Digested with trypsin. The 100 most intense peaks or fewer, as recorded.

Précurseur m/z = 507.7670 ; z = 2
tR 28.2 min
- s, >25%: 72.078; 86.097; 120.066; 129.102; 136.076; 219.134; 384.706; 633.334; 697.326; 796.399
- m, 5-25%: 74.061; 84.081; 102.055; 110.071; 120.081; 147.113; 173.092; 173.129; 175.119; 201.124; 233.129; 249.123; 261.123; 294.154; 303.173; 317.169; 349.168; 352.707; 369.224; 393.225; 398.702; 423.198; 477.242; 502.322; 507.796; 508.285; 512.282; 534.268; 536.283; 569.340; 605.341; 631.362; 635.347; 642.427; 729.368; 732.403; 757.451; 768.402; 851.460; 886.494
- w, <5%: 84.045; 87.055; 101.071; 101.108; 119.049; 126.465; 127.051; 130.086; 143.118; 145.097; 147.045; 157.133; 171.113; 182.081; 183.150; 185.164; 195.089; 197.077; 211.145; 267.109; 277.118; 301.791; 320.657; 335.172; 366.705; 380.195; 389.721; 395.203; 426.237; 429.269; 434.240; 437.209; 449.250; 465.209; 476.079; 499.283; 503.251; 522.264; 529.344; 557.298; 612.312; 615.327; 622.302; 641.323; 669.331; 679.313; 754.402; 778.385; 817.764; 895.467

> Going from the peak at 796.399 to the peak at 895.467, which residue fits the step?
Subtraction gives 99.068, which matches the residue mass of valine (V) (99.068).

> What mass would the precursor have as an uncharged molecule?
1013.519 Da, calculated as (m/z − 1.00728) × 2.

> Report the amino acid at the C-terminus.
T = threonine.

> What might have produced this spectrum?
YPIEHGVVT
Estimated probability: 99%

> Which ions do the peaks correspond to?
120.066 y1 +T, 219.134 y2 +V, 512.282 y5 +HGV, 641.323 y6 +E, 754.402 y7 +I, 851.460 y8 +P, 426.237 y8++, 261.123 b2 +YP, 503.251 b4 +IE, 320.657 b5++ +H, 697.326 b6 +G, 349.168 b6++, 796.399 b7 +V, 398.702 b7++, 895.467 b8 +V, 102.055 y1-H2O, 201.124 y2-H2O, 622.302 b5-H2O, 679.313 b6-H2O, 778.385 b7-H2O, 233.129 a2, 669.331 a6, 768.402 a7, 183.150 internal-PI-CO, 195.089 internal-HG, 211.145 internal-PI, 267.109 internal-EH, 294.154 internal-HGV, 380.195 internal-IEH, 393.225 internal-HGVV, 423.198 internal-EHGV, 477.242 internal-PIEH, 534.268 internal-PIEHG, 633.334 internal-PIEHGV, 74.061 immonium T, 84.045 immonium E-H2O, 86.097 immonium L/I, 110.071 immonium H, 136.076 immonium Y

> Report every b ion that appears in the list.
b2, b4, b5, b6, b7 and b8.

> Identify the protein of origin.
Actin (SMACR_04416, A0A8S8ZT67), residues 69 to 77.

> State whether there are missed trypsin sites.
Count: 0.

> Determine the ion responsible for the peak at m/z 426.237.
m/z 426.237 is due to y8++, that is, the last 8 residues (PIEHGVVT), charge 2+.